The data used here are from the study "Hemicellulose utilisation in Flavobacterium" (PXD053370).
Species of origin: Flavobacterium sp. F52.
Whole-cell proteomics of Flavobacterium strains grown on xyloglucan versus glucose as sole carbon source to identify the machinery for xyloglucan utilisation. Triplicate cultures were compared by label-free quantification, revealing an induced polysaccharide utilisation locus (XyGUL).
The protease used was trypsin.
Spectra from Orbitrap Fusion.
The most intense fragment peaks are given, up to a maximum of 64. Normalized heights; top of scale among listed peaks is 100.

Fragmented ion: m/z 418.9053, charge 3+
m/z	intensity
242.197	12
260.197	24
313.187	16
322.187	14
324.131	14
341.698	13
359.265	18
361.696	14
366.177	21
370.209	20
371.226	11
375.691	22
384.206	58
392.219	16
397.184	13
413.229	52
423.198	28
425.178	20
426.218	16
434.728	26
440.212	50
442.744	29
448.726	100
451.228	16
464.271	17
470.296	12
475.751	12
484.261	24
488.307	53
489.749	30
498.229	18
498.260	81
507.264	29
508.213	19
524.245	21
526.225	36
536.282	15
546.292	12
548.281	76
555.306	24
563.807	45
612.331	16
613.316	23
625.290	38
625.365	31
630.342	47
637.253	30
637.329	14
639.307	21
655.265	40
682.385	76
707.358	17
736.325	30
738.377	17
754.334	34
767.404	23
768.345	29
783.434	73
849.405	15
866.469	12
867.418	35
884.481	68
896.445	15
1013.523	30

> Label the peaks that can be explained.
260.197,y2 +LK
359.265,y3 +V
488.307,y4 +E
625.365,y5 +H
313.187,y5^2+
682.385,y6 +G
341.698,y6^2+
783.434,y7 +T
392.219,y7^2+
884.481,y8 +T
442.744,y8^2+
1013.523,y9 +E
507.264,y9^2+
563.807,y10^2+ +L
371.226,b3 +KLE
630.342,b6 +TTG
767.404,b7 +H
384.206,b7^2+
896.445,b8 +E
448.726,b8^2+
498.260,b9^2+ +V
470.296,y4-H2O
866.469,y8-H2O
555.306,b5-H2O
612.331,b6-H2O
613.316,b6-NH3
375.691,b7-NH3^2+
440.212,b8-NH3^2+
489.749,b9-NH3^2+
546.292,b10-NH3^2+
413.229,prec-NH3^3+
324.131,int GHE
366.177,int HEV
397.184,int TTGH
423.198,int GHEV
425.178,int TGHE

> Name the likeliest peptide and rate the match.
KLETTGHEVLK - high
Likely co-fragmented peptide: RLHGQDPEFR, charge 3, m/z 418.88; its peaks: y2 322.187, y3 451.228, b4 464.271, y4 548.281, b6 707.358